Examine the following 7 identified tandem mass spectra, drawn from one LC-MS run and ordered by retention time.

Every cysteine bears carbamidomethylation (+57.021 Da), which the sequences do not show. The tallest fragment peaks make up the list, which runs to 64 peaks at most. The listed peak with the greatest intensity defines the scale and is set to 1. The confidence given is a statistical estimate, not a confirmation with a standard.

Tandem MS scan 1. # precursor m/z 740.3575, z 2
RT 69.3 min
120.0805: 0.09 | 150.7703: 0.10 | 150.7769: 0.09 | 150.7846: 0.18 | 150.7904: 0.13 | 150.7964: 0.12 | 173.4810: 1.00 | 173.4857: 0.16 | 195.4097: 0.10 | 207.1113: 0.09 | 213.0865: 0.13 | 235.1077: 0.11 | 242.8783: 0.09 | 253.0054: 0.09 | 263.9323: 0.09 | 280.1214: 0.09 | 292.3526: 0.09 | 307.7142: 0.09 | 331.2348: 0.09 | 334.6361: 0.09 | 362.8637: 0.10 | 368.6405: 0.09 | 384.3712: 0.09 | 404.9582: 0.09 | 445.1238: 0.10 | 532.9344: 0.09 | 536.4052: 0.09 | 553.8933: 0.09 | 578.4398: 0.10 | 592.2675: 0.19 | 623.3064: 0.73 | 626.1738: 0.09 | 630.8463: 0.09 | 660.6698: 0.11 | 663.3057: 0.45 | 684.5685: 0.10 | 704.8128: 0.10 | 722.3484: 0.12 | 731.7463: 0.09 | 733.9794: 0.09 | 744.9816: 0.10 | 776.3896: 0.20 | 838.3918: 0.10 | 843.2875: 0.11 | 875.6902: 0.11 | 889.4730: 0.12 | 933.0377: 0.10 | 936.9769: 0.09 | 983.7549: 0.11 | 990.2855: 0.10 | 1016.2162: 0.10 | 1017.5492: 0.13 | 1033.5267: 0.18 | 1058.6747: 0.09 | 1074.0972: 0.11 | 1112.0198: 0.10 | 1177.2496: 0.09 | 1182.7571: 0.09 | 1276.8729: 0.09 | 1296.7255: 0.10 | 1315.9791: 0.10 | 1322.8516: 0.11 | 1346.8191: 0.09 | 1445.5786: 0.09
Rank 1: FSPDGSLLASGSADR (90%)
Calculated mass: 1478.7001 Da
Precursor mass error: +0.2 ppm
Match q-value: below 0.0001
Protein match: Protein Mut11 (Mut11, Q8W1K8)
Ions assigned: y13^2+ = 623.3064; y7 = 663.3057; y8 = 776.3896; y6 = 592.2675; y11 = 1033.5267; y9 = 889.4730; b2 = 235.1077; a2 = 207.1113; immonium F = 120.0805

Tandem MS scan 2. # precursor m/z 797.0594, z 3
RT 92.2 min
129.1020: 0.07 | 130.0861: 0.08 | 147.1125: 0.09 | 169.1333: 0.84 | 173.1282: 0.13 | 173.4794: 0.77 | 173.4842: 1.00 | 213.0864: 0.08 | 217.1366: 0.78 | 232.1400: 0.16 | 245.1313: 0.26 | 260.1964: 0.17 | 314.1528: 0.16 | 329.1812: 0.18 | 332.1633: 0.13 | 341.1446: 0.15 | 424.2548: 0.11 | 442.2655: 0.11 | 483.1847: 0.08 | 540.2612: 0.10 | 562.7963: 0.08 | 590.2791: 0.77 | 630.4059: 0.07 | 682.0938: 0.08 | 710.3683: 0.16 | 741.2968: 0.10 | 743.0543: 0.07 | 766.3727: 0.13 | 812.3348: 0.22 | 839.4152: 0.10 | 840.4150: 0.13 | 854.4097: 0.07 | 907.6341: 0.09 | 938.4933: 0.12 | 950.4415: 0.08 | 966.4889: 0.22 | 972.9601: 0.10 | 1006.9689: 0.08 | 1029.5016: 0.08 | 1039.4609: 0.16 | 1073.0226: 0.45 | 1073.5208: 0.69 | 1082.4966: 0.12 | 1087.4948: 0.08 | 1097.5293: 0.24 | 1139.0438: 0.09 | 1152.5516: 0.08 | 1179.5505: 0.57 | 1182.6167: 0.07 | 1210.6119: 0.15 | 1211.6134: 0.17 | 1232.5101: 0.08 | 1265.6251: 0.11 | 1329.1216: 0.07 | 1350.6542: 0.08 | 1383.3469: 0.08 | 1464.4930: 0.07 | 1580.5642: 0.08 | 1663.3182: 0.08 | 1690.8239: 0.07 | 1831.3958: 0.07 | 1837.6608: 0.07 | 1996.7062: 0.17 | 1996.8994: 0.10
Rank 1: LMSIESEHLGIPDQEYSAEIK (99%)
Calculated mass: 2388.1519 Da
Precursor mass error: +1.9 ppm
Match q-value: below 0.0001
Protein match: DNA sliding clamp PCNA (CHLRE_12g515850v5, A8JHX0)
Ions assigned: a2 = 217.1366; y10^2+ = 590.2791; y19^2+ isotope = 1073.5208; y10 = 1179.5505; y19^2+ = 1073.0226; b2 = 245.1313; b10 = 1097.5293; y2 = 260.1964; b11 isotope = 1211.6134; y6 = 710.3683; b3-18 = 314.1528; b11 = 1210.6119; int. PDQ = 341.1446; b3 = 332.1633; y9 = 1082.4966; y4-18 = 442.2655; b10-18^2+ = 540.2612; y17^2+ = 972.9601; y7 = 839.4152; y1 = 147.1125; y1-17 = 130.0861; int. ESEH = 483.1847; y8-17 = 950.4415; y18^2+ = 1029.5016; y1-18 = 129.1020; a11 = 1182.6167

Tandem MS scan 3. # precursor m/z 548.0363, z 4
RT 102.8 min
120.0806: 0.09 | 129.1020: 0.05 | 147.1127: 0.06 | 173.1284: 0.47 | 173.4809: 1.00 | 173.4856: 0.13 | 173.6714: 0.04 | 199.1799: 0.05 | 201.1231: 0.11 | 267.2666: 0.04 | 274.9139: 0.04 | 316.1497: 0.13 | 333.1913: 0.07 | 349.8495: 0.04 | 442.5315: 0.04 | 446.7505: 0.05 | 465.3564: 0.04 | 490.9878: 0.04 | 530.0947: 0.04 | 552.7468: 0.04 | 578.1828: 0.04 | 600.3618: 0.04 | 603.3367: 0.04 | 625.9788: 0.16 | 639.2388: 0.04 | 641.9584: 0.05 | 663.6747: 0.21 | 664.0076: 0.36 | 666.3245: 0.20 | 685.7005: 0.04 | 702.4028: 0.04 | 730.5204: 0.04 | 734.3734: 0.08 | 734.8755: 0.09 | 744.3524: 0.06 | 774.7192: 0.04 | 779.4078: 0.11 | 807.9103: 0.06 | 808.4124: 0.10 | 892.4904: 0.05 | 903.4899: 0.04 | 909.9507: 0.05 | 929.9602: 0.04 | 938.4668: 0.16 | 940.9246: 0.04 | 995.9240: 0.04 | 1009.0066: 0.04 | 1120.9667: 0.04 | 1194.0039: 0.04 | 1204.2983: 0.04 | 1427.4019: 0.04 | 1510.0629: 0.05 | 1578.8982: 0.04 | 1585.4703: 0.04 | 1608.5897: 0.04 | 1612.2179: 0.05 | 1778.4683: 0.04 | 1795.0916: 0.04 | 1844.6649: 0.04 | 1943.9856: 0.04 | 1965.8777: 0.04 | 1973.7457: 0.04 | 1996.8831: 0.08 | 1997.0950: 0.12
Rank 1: SLLGGFFGNKHEEAAELLEK (90%)
Calculated mass: 2188.1164 Da
Precursor mass error: -0.2 ppm
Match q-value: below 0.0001
Protein match: Uncharacterized protein (CHLRE_02g099150v5, A8I1Y7)
Ions assigned: a2 = 173.1284; y18^3+ isotope = 664.0076; y18^3+ = 663.6747; y17^2+ = 938.4668; y17^3+ = 625.9788; b8 = 779.4078; b2 = 201.1231; y14^2+ isotope = 808.4124; immonium F = 120.0806; y13^2+ isotope = 734.8755; y13^2+ = 734.3734; y14^2+ = 807.9103; y1 = 147.1127; y16^2+ = 909.9507; y1-18 = 129.1020; y6 = 702.4028; y17-17^2+ = 929.9602

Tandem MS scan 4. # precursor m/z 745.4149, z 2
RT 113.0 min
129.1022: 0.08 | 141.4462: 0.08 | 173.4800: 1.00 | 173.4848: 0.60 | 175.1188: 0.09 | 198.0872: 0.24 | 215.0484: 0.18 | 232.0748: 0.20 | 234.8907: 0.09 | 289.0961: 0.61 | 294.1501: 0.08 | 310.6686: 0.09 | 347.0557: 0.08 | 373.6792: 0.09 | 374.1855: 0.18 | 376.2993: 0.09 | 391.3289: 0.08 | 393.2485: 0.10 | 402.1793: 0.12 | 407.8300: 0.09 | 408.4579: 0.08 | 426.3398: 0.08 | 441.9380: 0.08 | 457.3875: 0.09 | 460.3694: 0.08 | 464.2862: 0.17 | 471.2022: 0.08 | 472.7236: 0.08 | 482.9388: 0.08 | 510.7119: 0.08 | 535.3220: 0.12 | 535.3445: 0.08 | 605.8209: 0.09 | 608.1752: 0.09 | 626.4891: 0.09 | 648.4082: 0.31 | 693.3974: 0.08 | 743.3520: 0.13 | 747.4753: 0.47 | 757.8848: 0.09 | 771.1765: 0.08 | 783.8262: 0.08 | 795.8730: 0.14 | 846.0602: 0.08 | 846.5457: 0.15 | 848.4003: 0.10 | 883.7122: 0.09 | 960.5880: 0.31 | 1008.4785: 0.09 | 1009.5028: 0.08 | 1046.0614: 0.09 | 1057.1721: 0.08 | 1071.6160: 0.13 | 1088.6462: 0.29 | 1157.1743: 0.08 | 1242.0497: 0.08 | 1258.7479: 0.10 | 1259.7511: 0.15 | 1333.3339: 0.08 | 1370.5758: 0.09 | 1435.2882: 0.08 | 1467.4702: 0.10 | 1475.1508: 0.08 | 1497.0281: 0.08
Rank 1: ACGLQNVVLAAFVK (99%)
Calculated mass: 1488.8123 Da
Precursor mass error: +2.0 ppm
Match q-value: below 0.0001
Protein match: Flagellar associated protein (CHLRE_11g467531v5, A0A2K3D764)
Ions assigned: b3 = 289.0961; y7 = 747.4753; y9 = 960.5880; y6 = 648.4082; y10 = 1088.6462; b2 = 232.0748; a4 = 374.1855; y4 = 464.2862; y12 isotope = 1259.7511; y8 = 846.5457; b7 = 743.3520; y10-17 = 1071.6160; b4 = 402.1793; y5 = 535.3220; y12 = 1258.7479; y3 = 393.2485; b10-17 = 1009.5028; y1-18 = 129.1022

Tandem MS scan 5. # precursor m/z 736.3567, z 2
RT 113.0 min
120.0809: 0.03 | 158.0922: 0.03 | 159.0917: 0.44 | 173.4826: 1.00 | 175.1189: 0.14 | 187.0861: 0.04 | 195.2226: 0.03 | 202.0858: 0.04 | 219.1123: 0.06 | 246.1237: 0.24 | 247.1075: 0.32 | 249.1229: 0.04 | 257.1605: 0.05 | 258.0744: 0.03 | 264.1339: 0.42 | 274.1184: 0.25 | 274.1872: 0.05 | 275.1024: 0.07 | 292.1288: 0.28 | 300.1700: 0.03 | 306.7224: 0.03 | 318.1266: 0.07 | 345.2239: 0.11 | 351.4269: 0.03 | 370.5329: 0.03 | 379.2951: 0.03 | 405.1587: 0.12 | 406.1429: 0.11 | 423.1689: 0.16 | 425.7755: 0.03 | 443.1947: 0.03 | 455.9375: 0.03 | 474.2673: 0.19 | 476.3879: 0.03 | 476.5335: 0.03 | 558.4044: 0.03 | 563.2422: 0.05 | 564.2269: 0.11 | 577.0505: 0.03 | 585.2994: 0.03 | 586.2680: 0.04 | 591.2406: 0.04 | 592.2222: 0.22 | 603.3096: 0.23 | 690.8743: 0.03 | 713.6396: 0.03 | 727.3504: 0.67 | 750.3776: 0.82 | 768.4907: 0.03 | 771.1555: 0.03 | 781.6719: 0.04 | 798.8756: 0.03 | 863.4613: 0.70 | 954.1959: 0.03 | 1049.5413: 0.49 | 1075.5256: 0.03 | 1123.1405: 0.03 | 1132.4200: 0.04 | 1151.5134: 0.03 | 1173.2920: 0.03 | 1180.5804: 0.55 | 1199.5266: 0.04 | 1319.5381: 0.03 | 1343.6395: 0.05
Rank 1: QYMWLFEEAVR (99%)
Calculated mass: 1470.6966 Da
Precursor mass error: +1.5 ppm
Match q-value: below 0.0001
Protein match: Glucose-1-phosphate adenylyltransferase (STA6, Q9LLL6)
Ions assigned: y6 = 750.3776; y7 = 863.4613; precursor-18^2+ = 727.3504; y9 = 1180.5804; y8 = 1049.5413; immonium W = 159.0917; a2 = 264.1339; b2 = 292.1288; b2-18 = 274.1184; y5 = 603.3096; b4-17 = 592.2222; y4 = 474.2673; b3 = 423.1689; y1 = 175.1189; b3-18 = 405.1587; y3 = 345.2239; b3-17 = 406.1429; int. MW = 318.1266; b2-17 = 275.1024; y2 = 274.1872; y10 = 1343.6395; y2-17 = 257.1605; b4-18 = 591.2406; y1-17 = 158.0922; int. WL = 300.1700; immonium F = 120.0809; y5-18 = 585.2994

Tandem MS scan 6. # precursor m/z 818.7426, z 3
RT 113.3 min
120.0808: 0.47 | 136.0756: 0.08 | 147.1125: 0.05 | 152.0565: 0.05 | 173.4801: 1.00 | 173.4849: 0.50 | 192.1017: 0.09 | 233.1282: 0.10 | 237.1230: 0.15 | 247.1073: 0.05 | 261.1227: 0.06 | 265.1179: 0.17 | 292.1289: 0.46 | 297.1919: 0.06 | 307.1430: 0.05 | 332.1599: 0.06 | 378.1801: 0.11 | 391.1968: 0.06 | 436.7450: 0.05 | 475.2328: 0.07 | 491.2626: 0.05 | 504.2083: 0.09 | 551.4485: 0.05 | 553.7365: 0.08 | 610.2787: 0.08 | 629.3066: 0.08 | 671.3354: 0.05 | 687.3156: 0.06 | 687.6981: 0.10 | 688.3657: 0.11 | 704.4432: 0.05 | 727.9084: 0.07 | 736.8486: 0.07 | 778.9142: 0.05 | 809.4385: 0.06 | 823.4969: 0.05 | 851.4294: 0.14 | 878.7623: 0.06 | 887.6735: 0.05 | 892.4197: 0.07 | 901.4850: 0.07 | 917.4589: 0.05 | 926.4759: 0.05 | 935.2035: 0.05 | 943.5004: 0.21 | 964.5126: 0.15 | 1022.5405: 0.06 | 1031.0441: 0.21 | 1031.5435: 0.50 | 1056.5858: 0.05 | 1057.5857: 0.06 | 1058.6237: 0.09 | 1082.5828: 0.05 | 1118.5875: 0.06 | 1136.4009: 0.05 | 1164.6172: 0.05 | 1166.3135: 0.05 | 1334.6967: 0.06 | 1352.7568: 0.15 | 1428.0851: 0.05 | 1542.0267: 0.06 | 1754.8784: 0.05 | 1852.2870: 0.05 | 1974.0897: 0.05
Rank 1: EEM(ox)KGTIDGELATVISSVSLACK (90%)
Calculated mass: 2453.2029 Da
Precursor mass error: +1.2 ppm
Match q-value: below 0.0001
Protein match: fructose-bisphosphatase (CHLRE_12g510650v5, A8IKQ0)
Ions assigned: y9 = 964.5126; y8 = 851.4294; y3 = 378.1801; b11^2+ = 610.2787; b10^2+ = 553.7365; b14-18^2+ = 736.8486; b13-18^2+ = 687.3156; y2 = 307.1430; y4 = 491.2626; y1 = 147.1125; y11 = 1164.6172

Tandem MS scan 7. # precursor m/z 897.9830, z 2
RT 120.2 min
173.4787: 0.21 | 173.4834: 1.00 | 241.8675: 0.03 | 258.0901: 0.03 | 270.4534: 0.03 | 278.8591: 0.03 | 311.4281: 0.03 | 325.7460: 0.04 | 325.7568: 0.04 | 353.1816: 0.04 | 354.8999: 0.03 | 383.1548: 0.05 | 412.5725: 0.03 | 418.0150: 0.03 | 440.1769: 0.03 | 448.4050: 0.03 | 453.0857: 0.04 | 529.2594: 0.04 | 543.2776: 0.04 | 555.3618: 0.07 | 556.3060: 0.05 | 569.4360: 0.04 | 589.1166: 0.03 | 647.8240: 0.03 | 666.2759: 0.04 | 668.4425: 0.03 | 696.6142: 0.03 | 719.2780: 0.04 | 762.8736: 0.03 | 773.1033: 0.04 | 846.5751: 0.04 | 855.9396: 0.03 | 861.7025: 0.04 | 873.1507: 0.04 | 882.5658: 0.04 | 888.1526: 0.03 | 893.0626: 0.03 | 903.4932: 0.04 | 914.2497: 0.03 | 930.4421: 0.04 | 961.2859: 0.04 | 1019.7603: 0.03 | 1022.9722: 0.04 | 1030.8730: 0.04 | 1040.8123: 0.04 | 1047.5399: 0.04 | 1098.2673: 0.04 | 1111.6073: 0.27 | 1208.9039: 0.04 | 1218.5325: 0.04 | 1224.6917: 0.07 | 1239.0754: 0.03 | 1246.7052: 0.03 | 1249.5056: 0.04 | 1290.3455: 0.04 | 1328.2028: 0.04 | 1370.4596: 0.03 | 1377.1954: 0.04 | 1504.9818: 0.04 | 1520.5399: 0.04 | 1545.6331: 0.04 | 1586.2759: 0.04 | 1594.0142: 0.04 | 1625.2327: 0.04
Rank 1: EVGDGILPCWLPIVAR (90%)
Calculated mass: 1793.9498 Da
Precursor mass error: +0.9 ppm
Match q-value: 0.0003
Protein match: Coproporphyrinogen III oxidase isoform CPX2 (CPX2, Q4U0V8)
Ions assigned: y9 = 1111.6073; y10 = 1224.6917; y5 = 555.3618; b4-18 = 383.1548; y9^2+ = 556.3060; b5-18 = 440.1769; y6 = 668.4425

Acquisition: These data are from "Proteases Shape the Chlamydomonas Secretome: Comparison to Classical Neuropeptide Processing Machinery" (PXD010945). Species: Chlamydomonas reinhardtii. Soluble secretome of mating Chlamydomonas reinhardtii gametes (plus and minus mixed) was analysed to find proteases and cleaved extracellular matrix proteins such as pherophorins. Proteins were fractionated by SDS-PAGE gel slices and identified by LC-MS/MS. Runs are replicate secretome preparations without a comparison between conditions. Conditions of this sample: material: soluble secretome of mating gametes; extract: SDS-PAGE gel slice, tryptic digest. The peptides come from proteins digested with trypsin. Instrument: Orbitrap Fusion (fragmentation by HCD).